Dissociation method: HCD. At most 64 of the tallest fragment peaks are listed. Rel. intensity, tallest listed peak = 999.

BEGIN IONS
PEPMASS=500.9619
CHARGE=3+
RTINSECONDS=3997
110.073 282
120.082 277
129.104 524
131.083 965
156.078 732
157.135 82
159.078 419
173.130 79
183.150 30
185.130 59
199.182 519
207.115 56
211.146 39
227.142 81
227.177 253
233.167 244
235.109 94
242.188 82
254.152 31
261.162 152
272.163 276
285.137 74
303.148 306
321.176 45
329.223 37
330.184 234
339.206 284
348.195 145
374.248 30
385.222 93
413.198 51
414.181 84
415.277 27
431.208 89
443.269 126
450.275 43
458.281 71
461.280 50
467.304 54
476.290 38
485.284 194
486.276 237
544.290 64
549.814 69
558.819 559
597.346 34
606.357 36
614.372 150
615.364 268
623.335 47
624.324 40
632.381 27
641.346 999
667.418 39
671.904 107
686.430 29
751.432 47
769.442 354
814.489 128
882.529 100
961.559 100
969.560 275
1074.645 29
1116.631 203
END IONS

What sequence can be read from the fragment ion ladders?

Precursor: m/z 500.9619; charge: 3+; neutral mass: 1499.864 Da.

y series | from C-terminus | start H2O + H+ (19.018):
y1 156.078: +137.060 = H
y2 303.148: +147.070 = F
y3 431.208: +128.060 = Q
y4 544.290: +113.082 = L/I
y5 641.346: +97.056 = P
y6 769.442: +128.096 = K
y7 882.529: +113.087 = L/I
y8 969.560: +87.031 = S
y9 1116.631: +147.071 = F
Between the last y ion and the whole peptide (MH+): 384.24 = a gap of unknown composition

b series, N-terminal end first, starting from the mass of a proton (1.007):
b2 159.078: +158.071 = a gap (could be A + S, or G + T, in either order)
b3 272.163: +113.085 = L/I

From b 272.163, y 1116.631 and the neutral mass: 113.08 = L/I

Sequence with mass gaps: [gap 158.071]LLFSLKPLQFH. Leu and Ile weigh the same, so both are written L.

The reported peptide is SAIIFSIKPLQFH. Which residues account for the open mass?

The gap of 158.071 is SA, calculated 158.069.
The peptide's calculated mass is 1499.850 Da.

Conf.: 99%
Fragment matches: y5 at 641.346; a2 at 131.083; y1 at 156.078; y9^2+ at 558.819; int(II-CO) at 199.182; b2 at 159.078; y6 at 769.442; y2 at 303.148; int(PLQ) at 339.206; imm H at 110.073; imm F at 120.082; b3 at 272.163; y8 at 969.560; y10^2+ at 615.364; int(II) at 227.177; int(IF-CO) at 233.167; int(PLQF) at 486.276; int(IFS-H2O) at 330.184; y9 at 1116.631; y8^2+ at 485.284; int(IF) at 261.162; int(IFS) at 348.195; y11^2+ at 671.904; y7 at 882.529; int(FS) at 235.109; y6^2+ at 385.222; y3 at 431.208; y3-NH3 at 414.181; int(IK) at 242.188; int(AI-CO) at 157.135; y2-H2O at 285.137; y9-H2O^2+ at 549.814; y4 at 544.290; int(AI) at 185.130; int(FS-CO) at 207.115; int(KPLQ) at 467.304; y3-H2O at 413.198; int(IIFS) at 461.280; y5^2+ at 321.176; y5-NH3 at 624.324; int(PL) at 211.146; int(FSIK) at 476.290; int(SIK) at 329.223; y10-H2O^2+ at 606.357; b3-H2O at 254.152; int(PL-CO) at 183.150; int(IIF) at 374.248